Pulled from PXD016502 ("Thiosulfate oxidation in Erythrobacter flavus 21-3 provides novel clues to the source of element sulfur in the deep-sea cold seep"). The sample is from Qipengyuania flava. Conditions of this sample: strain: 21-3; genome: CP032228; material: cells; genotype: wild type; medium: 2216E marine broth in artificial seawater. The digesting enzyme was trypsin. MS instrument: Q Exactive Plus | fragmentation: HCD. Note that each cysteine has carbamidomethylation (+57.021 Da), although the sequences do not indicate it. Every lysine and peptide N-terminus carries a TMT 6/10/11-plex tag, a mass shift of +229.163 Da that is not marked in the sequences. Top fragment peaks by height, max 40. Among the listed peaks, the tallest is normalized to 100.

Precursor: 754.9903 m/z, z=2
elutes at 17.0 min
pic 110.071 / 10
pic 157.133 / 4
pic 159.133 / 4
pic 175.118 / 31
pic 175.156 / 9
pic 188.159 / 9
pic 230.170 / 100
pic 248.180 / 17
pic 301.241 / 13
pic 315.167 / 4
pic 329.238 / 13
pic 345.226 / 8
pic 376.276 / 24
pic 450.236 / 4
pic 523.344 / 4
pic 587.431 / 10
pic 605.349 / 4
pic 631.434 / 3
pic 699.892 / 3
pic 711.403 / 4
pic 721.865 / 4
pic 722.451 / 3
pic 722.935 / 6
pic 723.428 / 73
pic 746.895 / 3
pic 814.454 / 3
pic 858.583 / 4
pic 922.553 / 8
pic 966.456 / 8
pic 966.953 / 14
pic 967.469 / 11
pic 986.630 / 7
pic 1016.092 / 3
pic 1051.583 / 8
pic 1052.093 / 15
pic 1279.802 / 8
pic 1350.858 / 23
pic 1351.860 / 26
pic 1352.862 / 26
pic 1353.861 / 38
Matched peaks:
- y1 +K, 376.276
- y2 +F, 523.344
- y4 +AQ, 722.451
- y6 +SI, 922.553
- b1 +K, 587.431
- b4 +SIA, 858.583
- b5 +Q, 986.630
- whole tag, 230.170
Interpretation: KSIAQFK [0.90]
Elemental formula: C62[13C]12H124N13[15N]3O16 | Error: -2.3 ppm | Bond coverage: 5 of 6 | Observed mass: 1507.966 Da